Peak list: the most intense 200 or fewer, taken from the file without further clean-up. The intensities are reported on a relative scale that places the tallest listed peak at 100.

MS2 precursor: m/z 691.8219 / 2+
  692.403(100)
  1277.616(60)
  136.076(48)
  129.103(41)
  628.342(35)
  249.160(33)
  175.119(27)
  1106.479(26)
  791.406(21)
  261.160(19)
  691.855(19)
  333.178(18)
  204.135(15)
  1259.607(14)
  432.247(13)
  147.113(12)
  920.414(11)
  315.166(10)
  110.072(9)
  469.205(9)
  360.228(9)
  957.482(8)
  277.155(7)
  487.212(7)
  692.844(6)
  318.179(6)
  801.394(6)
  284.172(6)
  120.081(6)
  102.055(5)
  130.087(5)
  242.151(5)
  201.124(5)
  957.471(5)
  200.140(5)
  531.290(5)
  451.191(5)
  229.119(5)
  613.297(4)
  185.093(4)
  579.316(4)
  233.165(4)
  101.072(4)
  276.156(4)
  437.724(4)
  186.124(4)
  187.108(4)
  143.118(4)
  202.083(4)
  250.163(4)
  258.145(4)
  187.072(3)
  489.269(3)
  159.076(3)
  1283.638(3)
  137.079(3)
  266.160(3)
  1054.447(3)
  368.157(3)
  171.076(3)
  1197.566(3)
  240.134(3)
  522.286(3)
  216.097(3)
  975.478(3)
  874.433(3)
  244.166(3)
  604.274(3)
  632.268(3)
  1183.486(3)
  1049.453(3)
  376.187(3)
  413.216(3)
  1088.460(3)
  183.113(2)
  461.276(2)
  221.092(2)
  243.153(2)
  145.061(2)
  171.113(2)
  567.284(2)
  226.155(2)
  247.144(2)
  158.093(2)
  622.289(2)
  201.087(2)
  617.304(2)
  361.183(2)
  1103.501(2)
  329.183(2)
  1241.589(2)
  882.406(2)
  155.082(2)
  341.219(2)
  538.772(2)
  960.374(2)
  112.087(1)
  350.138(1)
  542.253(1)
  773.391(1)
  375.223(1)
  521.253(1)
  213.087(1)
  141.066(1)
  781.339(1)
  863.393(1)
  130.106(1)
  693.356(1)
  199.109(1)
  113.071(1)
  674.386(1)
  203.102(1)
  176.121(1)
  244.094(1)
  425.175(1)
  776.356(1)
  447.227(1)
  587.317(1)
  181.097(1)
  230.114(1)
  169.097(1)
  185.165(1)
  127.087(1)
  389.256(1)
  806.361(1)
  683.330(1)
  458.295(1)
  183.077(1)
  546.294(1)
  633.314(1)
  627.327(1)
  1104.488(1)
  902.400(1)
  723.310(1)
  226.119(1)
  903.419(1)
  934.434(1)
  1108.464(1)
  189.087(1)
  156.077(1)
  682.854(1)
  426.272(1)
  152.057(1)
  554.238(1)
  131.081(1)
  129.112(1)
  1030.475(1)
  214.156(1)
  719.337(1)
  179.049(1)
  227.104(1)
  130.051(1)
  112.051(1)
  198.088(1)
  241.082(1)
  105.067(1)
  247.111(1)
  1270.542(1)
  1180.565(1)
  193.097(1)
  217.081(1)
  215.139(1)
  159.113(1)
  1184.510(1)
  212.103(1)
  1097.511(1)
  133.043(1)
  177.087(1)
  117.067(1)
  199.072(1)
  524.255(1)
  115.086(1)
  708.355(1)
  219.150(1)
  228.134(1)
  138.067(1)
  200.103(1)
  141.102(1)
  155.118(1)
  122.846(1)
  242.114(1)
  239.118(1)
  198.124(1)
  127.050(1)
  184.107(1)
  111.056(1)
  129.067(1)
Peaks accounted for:
102.055  Imm-E
110.072  Imm-H
129.103  y1-H2O
130.087  y1-NH3
136.076  Imm-Y
137.079  Imm-Y isotope
147.113  y1
244.094  int(GEG)
249.160  a2
250.163  a2 isotope
266.160  y2-H2O
277.155  b2
284.172  y2
350.138  int(YGE)
413.216  y3
524.255  y4-H2O
542.253  y4
613.297  y5
776.356  y6
863.393  y7
902.400  y8-H2O
920.414  y8
1049.453  y9
1088.460  y10-H2O
1106.479  y10
Shortlist:
- LYGEGSYAEEHK [fairly high]
Precursor mass error: +10.3 ppm
Matched intensity: 26%
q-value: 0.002
Taxon: Mus musculus
Neutral mass: 1381.629 Da
Residues the ladder does not order: L1-Y2

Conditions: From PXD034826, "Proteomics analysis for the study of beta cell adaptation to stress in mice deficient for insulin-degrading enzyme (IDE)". The sample under study is from Mus musculus. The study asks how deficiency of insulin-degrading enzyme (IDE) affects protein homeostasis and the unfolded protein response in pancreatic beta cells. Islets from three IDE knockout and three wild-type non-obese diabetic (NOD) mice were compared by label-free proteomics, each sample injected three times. Recorded for this sample: strain: NOD; material: pancreatic islets. Protease used: trypsin. Which instrument? timsTOF. The peak lists were processed by MaxQuant, which moves fragments of known charge to their 1+ m/z.